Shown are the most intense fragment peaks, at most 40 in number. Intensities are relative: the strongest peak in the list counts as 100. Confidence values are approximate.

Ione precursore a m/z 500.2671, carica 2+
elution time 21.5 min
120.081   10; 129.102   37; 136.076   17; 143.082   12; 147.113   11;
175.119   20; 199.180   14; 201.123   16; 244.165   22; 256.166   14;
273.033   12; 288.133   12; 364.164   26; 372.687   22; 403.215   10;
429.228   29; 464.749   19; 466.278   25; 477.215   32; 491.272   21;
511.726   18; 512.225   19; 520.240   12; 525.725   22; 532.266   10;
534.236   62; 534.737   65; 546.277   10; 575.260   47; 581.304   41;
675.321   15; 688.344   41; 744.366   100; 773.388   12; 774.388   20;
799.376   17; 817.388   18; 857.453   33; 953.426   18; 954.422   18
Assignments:
mz,ion
175.119,y1
466.278,y3
581.304,y4
744.366,y5
372.687,y5^2
857.453,y6
429.228,y6^2
464.749,y7^2
143.082,b2
256.166,b3
136.076,Y immonium
Possible peptides: {"AAIYDKYR": "99%"}
Precursor error: +1.1 ppm
Bond coverage: 6 of 7
From protein: Large ribosomal subunit protein bL28m (Mrpl28, Q9D1B9)
Organism: Mus musculus
Precursor neutral mass: 998.520 Da
Order not fixed by the main ion series: K6-Y7

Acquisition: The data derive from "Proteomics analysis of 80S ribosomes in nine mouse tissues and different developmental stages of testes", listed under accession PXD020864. Sample organism: Mus musculus. Experimental condition: material: kidney; time: adult; extract: 80S ribosome (monosome) proteins. Digestion was done with trypsin. Precursors were fragmented using HCD; instrument: Orbitrap Fusion Lumos.